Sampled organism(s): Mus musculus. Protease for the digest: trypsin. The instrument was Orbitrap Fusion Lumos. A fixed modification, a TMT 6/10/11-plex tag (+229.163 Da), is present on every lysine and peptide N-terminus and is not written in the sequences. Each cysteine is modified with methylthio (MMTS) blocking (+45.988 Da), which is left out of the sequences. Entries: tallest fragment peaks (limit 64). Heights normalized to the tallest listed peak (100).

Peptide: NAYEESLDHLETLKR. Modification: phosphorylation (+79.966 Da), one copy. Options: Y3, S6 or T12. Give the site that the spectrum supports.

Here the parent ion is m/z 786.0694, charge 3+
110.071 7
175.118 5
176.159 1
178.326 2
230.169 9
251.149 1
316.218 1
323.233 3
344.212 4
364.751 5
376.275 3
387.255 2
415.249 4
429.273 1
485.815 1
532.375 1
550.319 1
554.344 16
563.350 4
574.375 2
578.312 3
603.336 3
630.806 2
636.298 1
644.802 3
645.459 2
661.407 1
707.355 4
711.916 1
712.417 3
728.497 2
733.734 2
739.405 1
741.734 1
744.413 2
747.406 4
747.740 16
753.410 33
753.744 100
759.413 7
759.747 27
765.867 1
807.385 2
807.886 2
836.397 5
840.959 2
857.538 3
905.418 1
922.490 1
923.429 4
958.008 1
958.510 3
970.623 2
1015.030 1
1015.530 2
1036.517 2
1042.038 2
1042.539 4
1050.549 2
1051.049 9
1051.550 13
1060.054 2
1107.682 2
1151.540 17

Assigned site T12: NAYEESLDHLET(ph)LKR. Looking at b9++ at 644.802, b6 at 923.429 and b8 at 1151.540, the match is with T12, not with S6. It is T12, and not Y3, that fits b4 at 707.355, b5 at 836.397 and b8 at 1151.540.

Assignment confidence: 0.99
Peaks accounted for: imm. H (110.071) | y1 (175.118) | whole tag (230.169) | HL internal (251.149) | a1 (316.218) | y3++ (323.233) | b1 (344.212) | y4-H3PO4++ (364.751) | a2 (387.255) | b2 (415.249) | y5-H3PO4++ (429.273) | y6-H3PO4++ (485.815) | y2 (532.375) | a3 (550.319) | y7-H3PO4++ (554.344) | b3 (578.312) | y7++ (603.336) | b9++ (644.802) | y3 (645.459) | b4 (707.355) | y10-H3PO4++ (711.916) | y10-H3PO4++ M+1 (712.417) | y4-H3PO4 (728.497) | precursor-H3PO4+++ (753.410) | b11++ (765.867) | b12-H3PO4++ (807.385) | b12-H3PO4++ M+1 (807.886) | b5 (836.397) | y12-H3PO4++ (840.959) | y5-H3PO4 (857.538) | b6-H2O (905.418) | y13-H3PO4++ (922.490) | b6 (923.429) | y14-H3PO4++ (958.008) | y14-H3PO4++ M+1 (958.510) | y6-H3PO4 (970.623) | b7 (1036.517) | y7-H3PO4 (1107.682) | b8 (1151.540)